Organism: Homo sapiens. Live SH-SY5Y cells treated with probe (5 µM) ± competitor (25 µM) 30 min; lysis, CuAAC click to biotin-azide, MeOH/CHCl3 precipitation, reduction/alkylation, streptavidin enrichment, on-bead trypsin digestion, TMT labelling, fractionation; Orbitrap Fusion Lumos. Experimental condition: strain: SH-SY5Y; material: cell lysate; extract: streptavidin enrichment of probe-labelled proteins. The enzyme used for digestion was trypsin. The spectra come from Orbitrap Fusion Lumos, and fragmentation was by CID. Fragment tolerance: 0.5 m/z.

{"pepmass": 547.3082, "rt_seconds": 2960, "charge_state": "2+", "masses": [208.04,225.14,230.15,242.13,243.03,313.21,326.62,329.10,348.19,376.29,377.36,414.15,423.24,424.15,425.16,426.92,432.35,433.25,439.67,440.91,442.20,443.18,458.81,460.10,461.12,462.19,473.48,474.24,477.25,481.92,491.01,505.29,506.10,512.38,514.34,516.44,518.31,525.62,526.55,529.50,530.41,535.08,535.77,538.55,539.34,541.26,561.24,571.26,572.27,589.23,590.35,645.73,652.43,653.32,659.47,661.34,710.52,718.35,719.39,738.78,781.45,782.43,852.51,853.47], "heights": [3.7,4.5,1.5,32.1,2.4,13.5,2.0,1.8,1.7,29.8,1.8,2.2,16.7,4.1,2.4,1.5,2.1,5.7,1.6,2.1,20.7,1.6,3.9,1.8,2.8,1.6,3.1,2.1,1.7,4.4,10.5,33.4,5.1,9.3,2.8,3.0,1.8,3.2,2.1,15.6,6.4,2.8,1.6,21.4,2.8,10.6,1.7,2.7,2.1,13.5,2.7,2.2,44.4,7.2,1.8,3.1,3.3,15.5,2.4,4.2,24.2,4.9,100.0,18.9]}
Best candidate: IQAEFEK(tmt) 99%
Mods: a TMT 6/10/11-plex tag on K7 | Chemical formula: C47[13C]4H81N10[15N]O15 | Monoisotopic mass: 1092.6018 Da | Mass error: +0.0 ppm | Explained intensity: 73% | Residues whose order the peaks leave open: none
Identified fragments: 376.29 y1; 505.29 y2; 652.43 y3; 781.45 y4; 852.51 y5; 491.01 y6++; 242.13 b2; 313.21 b3; 442.20 b4; 589.23 b5; 718.35 b6; 225.14 b2-NH3; 571.26 b5-H2O; 538.55 parent-H2O++; 377.36 y1 iso1; 443.18 b4 iso1; 506.10 y2 iso1; 590.35 b5 iso1; 653.32 y3 iso1; 719.39 b6 iso1; 782.43 y4 iso1; 853.47 y5 iso1